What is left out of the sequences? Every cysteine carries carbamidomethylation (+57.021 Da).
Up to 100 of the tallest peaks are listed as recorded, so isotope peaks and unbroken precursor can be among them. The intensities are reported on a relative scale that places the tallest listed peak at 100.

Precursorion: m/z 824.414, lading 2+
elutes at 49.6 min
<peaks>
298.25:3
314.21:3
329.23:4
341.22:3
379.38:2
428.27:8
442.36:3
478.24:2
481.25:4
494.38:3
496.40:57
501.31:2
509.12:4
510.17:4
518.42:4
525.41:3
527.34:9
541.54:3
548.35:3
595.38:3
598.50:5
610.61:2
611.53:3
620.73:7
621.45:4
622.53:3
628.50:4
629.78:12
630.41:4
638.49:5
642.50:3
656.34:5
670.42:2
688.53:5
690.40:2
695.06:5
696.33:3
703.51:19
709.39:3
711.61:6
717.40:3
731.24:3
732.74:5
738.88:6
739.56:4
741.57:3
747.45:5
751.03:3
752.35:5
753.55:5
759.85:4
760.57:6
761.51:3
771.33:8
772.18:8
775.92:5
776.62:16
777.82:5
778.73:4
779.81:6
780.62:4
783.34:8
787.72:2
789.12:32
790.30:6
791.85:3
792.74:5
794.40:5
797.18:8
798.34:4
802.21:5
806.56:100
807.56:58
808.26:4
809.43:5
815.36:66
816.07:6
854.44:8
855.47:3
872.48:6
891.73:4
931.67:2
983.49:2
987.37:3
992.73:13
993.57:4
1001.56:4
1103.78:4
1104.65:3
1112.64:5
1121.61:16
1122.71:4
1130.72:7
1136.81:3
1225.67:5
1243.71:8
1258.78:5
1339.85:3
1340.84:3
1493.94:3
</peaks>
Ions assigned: [(518.42, "y4"), (776.62, "y6 +EE"), (891.73, "y7 +D"), (992.73, "y8 +T"), (1121.61, "y9 +E"), (1258.78, "y10 +H"), (703.51, "y11^2+ +F"), (527.34, "b4"), (656.34, "b5 +E"), (872.48, "b7 +TD"), (1001.56, "b8 +E"), (1130.72, "b9 +E"), (1243.71, "b10 +I"), (1493.94, "b12 +NK(+8.01)"), (1103.78, "y9-18"), (638.49, "b5-18"), (739.56, "b6-18"), (854.44, "b7-18"), (983.49, "b8-18"), (1112.64, "b9-18"), (1225.67, "b10-18"), (628.50, "a5"), (629.78, "y10^2+ or y5-18"), (815.36, "precursor-18^2+"), (777.82, "y6 isotope"), (855.47, "b7-18 isotope"), (993.57, "y8 isotope"), (1122.71, "y9 isotope")]
Rank 1: ELFHETDEEINK(+8.01)K(+8.01), 99%
Formula: C59[13C]12H110N14[15N]4O26
Calculated mass: 1646.8123 Da
Bond coverage: 10 of 12
Protein: Triosephosphate isomerase (tpiA, A6QF83)
Neutral mass: 1646.813 Da
Stretches of unproven order: E1-L2, N11-K12

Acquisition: The analysed material came from Staphylococcus aureus subsp. aureus str. Newman. Enzyme: trypsin. The fragments were produced by CID. Expect fragment mass errors of up to 0.5 m/z.